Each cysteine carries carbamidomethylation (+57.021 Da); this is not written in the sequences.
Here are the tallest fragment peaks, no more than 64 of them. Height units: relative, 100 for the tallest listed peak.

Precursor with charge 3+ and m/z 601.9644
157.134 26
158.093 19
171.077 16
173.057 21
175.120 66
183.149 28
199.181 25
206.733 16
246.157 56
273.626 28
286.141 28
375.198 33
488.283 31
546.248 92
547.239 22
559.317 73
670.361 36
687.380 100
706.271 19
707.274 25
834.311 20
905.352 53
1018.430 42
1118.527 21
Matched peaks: 687.380 (y6), 559.317 (y5), 175.120 (y1), 246.157 (y2), 905.352 (b8), 1018.430 (b9), 670.361 (y6-17), 375.198 (y3), 488.283 (y4), 834.311 (b7), 158.093 (y1-17)
Interpretation: GSYEEHMALVQALEAR
Chance of being right: 90%
Cleavages seen: 9 of 15 | From protein: Transcriptional regulator, GntR family (Rmet_4353, Q1LF58) | Protein's organism: Cupriavidus metallidurans

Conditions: Species sampled: Cupriavidus metallidurans CH34. Recorded for this sample: medium: Tris-buffered mineral salt medium with sodium gluconate. The enzyme used for digestion was trypsin. Spectra were recorded on Orbitrap Exploris 480 using HCD fragmentation.